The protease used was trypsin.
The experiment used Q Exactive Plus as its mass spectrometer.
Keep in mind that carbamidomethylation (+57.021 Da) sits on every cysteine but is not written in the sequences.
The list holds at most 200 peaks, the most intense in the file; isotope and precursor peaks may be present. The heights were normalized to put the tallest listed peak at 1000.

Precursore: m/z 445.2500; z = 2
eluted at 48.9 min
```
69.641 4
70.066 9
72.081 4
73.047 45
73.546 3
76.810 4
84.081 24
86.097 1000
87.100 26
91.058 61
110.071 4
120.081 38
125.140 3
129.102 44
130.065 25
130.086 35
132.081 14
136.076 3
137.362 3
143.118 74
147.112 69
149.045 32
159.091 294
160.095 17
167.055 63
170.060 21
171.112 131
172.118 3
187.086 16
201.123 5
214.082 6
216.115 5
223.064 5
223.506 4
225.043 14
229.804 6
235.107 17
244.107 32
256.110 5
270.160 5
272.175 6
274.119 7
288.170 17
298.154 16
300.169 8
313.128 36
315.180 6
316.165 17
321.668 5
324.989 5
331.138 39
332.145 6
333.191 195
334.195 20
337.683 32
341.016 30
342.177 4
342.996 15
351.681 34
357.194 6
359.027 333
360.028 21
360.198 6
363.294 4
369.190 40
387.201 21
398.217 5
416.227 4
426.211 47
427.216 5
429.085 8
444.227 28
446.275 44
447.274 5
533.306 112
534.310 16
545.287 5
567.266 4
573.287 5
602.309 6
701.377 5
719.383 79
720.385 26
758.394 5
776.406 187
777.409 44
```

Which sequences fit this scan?
LGWSLWK, secure, 99%

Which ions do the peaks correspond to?
* 84.081 = imm K-NH3
* 86.097 = imm L/I
* 87.100 = imm L/I isotope
* 129.102 = y1-H2O
* 130.086 = y1-NH3
* 143.118 = a2
* 147.112 = y1
* 159.091 = imm W
* 160.095 = imm W isotope
* 171.112 = b2
* 172.118 = b2 isotope
* 201.123 = internal-SL
* 244.107 = internal-GW
* 256.110 = internal-WS-H2O
* 272.175 = internal-LW-CO
* 274.119 = internal-WS
* 300.169 = internal-LW
* 313.128 = internal-GWS-H2O
* 315.180 = y2-H2O
* 316.165 = y2-NH3
* 331.138 = internal-GWS
* 333.191 = y2
* 334.195 = y2 isotope
* 351.681 = y5-NH3^2
* 357.194 = b3
* 360.198 = y5^2
* 369.190 = internal-WSL-H2O
* 387.201 = internal-WSL
* 426.211 = b4-H2O
* 427.216 = b4-H2O isotope
* 533.306 = y4
* 534.310 = y4 isotope
* 701.377 = y5-H2O
* 719.383 = y5
* 720.385 = y5 isotope
* 758.394 = y6-H2O
* 776.406 = y6
* 777.409 = y6 isotope

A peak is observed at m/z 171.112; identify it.
The peak at m/z 171.112 is assigned to b2, which represents the first 2 residues (LG), charge 1+.

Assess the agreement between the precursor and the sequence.
That is an error of -0.4 ppm, since the calculated m/z is 445.2502.